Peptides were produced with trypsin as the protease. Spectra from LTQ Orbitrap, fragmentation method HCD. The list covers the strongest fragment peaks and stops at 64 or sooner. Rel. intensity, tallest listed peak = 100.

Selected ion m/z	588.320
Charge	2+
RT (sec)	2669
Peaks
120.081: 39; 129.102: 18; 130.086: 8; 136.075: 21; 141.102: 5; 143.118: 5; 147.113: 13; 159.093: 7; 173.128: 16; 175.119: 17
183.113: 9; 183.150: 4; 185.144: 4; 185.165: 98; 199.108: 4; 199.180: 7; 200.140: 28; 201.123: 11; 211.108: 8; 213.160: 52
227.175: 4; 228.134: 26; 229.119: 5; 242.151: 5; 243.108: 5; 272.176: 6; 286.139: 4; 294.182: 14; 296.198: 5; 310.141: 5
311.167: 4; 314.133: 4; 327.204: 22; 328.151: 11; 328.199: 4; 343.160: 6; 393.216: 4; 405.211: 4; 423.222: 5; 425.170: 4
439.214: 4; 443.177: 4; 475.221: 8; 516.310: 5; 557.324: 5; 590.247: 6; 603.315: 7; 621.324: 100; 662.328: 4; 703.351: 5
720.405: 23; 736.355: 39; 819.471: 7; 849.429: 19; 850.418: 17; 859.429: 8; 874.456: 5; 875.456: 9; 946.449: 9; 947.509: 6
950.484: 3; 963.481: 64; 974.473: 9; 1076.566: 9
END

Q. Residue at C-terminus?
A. K = lysine.

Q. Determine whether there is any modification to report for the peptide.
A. Negative.

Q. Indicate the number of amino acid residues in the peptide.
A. 10 residues.

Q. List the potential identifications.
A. {"VLNIDPTEFK": 0.99}

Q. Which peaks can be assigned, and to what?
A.
120.081,imm F
129.102,y1-H2O
130.086,y1-NH3
147.113,y1
185.165,a2
199.108,internal PT
200.140,internal LN-CO
201.123,internal ID-CO
213.160,b2
228.134,internal LN
229.119,internal ID
294.182,y2
310.141,internal PTE-H2O
311.167,y5++
314.133,internal DPT
327.204,b3
328.151,internal PTE
343.160,internal NID
405.211,y3-H2O
423.222,y3
443.177,internal DPTE
475.221,internal PTEF
603.315,y5-H2O
621.324,y5
736.355,y6
849.429,y7
946.449,y8-NH3
963.481,y8
1076.566,y9

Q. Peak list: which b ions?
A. b2 and b3.